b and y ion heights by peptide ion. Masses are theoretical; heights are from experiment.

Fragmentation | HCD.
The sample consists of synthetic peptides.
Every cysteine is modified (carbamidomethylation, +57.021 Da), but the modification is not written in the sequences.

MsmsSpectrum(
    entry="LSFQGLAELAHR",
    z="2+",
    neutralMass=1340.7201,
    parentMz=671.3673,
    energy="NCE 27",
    msms=[(175.119, 1276, "y1"), (201.123, 1583, "b2"), (312.178, 1799, "y2"), (348.192, 336, "b3"), (383.215, 2039, "y3"), (433.746, 314, "y8^2+"), (476.250, 1194, "b4"), (496.299, 1904, "y4"), (497.775, 1796, "y9^2+"), (533.272, 865, "b5"), (571.309, 6533, "y10^2+"), (614.825, 3481, "y11^2+"), (625.342, 2856, "y5"), (646.356, 552, "b6"), (696.379, 6816, "y6"), (717.393, 391, "b7"), (809.463, 1898, "y7"), (846.436, 328, "b8"), (866.484, 10000, "y8"), (959.520, 220, "b9"), (994.543, 2375, "y9"), (1030.557, 198, "b10"), (1141.611, 1085, "y10"), (1167.616, 398, "b11"), (1228.643, 276, "y11")]
)

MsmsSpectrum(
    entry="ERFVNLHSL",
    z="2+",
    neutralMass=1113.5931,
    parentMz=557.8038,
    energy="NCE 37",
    msms=[(110.071, 10000, "immonium H"), (132.102, 315, "y1"), (219.134, 545, "y2"), (266.648, 27, "b4^2+"), (286.151, 429, "b2"), (323.669, 195, "b5^2+"), (356.193, 708, "y3"), (380.211, 67, "b6^2+"), (433.219, 260, "b3"), (448.741, 541, "b7^2+"), (492.257, 874, "b8^2+"), (493.283, 21, "y8^2+"), (532.288, 618, "b4"), (583.320, 152, "y5"), (646.331, 4927, "b5"), (682.388, 36, "y6"), (759.415, 5776, "b6"), (829.457, 42, "y7"), (896.474, 249, "b7"), (983.506, 26, "b8")]
)

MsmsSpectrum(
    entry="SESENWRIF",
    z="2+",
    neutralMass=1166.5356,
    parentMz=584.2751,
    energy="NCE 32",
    msms=[(166.086, 2861, "y1"), (217.082, 4094, "b2"), (435.271, 2062, "y3"), (621.351, 1918, "y4"), (735.394, 3735, "y5"), (864.436, 2004, "y6"), (951.468, 10000, "y7")]
)

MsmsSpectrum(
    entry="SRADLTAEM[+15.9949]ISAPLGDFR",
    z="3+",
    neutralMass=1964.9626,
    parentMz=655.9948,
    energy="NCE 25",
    msms=[(175.119, 205, "y1"), (322.187, 1508, "y2"), (352.690, 3909, "y6^2+"), (388.208, 697, "y7^2+"), (422.712, 871, "b8^2+"), (430.204, 224, "b4"), (437.214, 109, "y3"), (488.267, 65, "y9^2+"), (494.236, 861, "y4"), (496.229, 4082, "b9^2+"), (543.289, 753, "b5"), (552.771, 898, "b10^2+"), (561.784, 339, "y10^2+"), (596.287, 1538, "b11^2+"), (607.320, 437, "y5"), (626.306, 254, "y11^2+"), (631.806, 529, "b12^2+"), (644.336, 1163, "b6"), (680.332, 88, "b13^2+"), (704.373, 10000, "y6"), (715.373, 1528, "b7"), (775.410, 2808, "y7"), (844.416, 2622, "b8"), (862.442, 6572, "y8"), (975.526, 1532, "y9"), (991.451, 3704, "b9"), (1104.535, 597, "b10"), (1122.561, 192, "y10"), (1191.567, 124, "b11"), (1262.604, 1227, "b12")]
)

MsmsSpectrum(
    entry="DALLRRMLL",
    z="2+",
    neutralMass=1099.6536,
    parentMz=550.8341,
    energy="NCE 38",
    msms=[(132.102, 1903, "y1"), (187.071, 2820, "b2"), (245.186, 811, "y2"), (300.155, 1544, "b3"), (344.718, 405, "y5^2+"), (363.224, 2257, "b6^2+"), (428.745, 737, "b7^2+"), (485.287, 887, "b8^2+"), (493.321, 10000, "y8^2+"), (532.328, 917, "y4"), (725.442, 396, "b6")]
)

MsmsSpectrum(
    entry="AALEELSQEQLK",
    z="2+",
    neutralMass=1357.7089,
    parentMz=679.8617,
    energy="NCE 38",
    msms=[(143.081, 4861, "b2"), (147.113, 4292, "y1"), (256.166, 4822, "b3"), (260.197, 3020, "y2"), (385.208, 1571, "b4"), (388.255, 3198, "y3"), (514.251, 812, "b5"), (517.298, 4263, "y4"), (627.335, 938, "b6"), (645.357, 2281, "y5"), (714.367, 480, "b7"), (732.389, 10000, "y6"), (845.473, 5244, "y7"), (974.515, 5171, "y8"), (1103.558, 3311, "y9"), (1216.642, 841, "y10")]
)

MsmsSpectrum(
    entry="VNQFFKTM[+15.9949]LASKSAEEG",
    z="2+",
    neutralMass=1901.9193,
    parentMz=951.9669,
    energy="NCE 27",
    msms=[(205.082, 1530, "y2"), (214.119, 3406, "b2"), (342.177, 6567, "b3"), (489.246, 4644, "b4"), (620.289, 3320, "y6"), (636.314, 3135, "b5"), (707.321, 5562, "y7"), (749.890, 2607, "b13^2+"), (778.358, 3157, "y8"), (785.408, 2198, "b14^2+"), (845.411, 1637, "y15^2+"), (849.930, 7808, "b15^2+"), (902.433, 3755, "y16^2+"), (914.451, 10000, "b16^2+"), (1139.525, 2986, "y11"), (1196.613, 3496, "b10"), (1267.620, 3284, "y12"), (1283.645, 2013, "b11"), (1414.688, 3647, "y13")]
)

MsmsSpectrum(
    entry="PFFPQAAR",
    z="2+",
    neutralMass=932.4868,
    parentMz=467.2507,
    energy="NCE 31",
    msms=[(175.119, 876, "y1"), (245.128, 6885, "b2"), (271.656, 1021, "y5^2+"), (345.190, 819, "y6^2+"), (392.197, 986, "b3"), (445.252, 487, "y4"), (542.305, 10000, "y5"), (689.373, 6836, "y6"), (836.441, 3235, "y7")]
)

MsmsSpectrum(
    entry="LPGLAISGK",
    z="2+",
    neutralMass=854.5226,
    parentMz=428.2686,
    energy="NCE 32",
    msms=[(147.113, 347, "y1"), (204.134, 287, "y2"), (211.144, 445, "b2"), (268.166, 559, "b3"), (291.166, 887, "y3"), (371.727, 10000, "y8^2+"), (381.250, 58, "b4"), (404.250, 464, "y4"), (452.287, 342, "b5"), (475.287, 992, "y5"), (588.372, 602, "y6"), (645.393, 3093, "y7"), (742.446, 1938, "y8")]
)

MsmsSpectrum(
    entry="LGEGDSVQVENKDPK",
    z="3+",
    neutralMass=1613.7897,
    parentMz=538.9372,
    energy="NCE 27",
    msms=[(147.113, 487, "y1"), (171.113, 1630, "b2"), (244.166, 10000, "y2"), (300.155, 489, "b3"), (357.177, 188, "b4"), (415.224, 101, "y7^2+"), (472.204, 428, "b5"), (479.254, 197, "y8^2+"), (572.304, 431, "y10^2+"), (629.817, 318, "y11^2+"), (658.328, 2336, "y12^2+"), (686.323, 2722, "b13^2+"), (722.849, 2949, "y13^2+"), (730.373, 292, "y6"), (751.360, 7925, "y14^2+"), (786.363, 191, "b8"), (829.441, 297, "y7"), (885.431, 183, "b9"), (957.500, 261, "y8")]
)